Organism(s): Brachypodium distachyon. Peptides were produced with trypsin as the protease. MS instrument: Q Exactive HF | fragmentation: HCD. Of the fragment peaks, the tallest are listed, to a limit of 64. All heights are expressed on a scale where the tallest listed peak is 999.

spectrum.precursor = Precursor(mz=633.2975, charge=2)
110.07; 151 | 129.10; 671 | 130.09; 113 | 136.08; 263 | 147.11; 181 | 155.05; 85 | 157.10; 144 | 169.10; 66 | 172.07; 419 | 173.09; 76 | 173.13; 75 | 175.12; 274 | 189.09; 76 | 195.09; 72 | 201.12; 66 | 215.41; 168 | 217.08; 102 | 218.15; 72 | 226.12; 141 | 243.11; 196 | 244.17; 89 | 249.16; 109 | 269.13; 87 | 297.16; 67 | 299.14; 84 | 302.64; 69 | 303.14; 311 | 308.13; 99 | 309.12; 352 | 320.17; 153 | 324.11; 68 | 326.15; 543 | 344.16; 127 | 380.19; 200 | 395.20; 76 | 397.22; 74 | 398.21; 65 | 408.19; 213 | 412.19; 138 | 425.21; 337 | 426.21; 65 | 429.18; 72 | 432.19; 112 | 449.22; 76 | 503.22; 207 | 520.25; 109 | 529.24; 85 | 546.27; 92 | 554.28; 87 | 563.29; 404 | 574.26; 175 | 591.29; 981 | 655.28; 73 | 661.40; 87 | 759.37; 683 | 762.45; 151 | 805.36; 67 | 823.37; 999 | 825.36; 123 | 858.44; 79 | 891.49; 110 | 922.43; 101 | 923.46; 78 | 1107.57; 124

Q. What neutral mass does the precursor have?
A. Neutral mass = 2 × (m/z − 1.00728) = 1264.580 Da.

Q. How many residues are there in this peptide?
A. 12 amino acid residues.

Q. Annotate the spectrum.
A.
823.37,y7
759.37,y7-CH4SO
129.10,y1-H2O
326.15,b4-H2O
172.07,b2
425.21,b5-H2O
243.11,b3
147.11,y1
412.19,y7 2+
344.16,b4
130.09,y1-NH3
922.43,y8
155.05,b2-NH3
858.44,y8-CH4SO
395.20,y3
655.28,y5
429.18,internal PAME
805.36,y7-H2O

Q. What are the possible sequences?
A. GNATVPAMEM[Oxidation]TK, probability 95%

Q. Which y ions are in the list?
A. y1, y3, y5, y7 and y8.

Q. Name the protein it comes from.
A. 5-methyltetrahydropteroyltriglutamate--homocysteine S-methyltransferase (LOC100824461, I1GPV3), residues 100 to 111; number of other genes with the same peptide: 2.

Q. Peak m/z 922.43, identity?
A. m/z 922.43 is identified as y8, representing the last 8 residues (VPAMEMTK), charge 1+.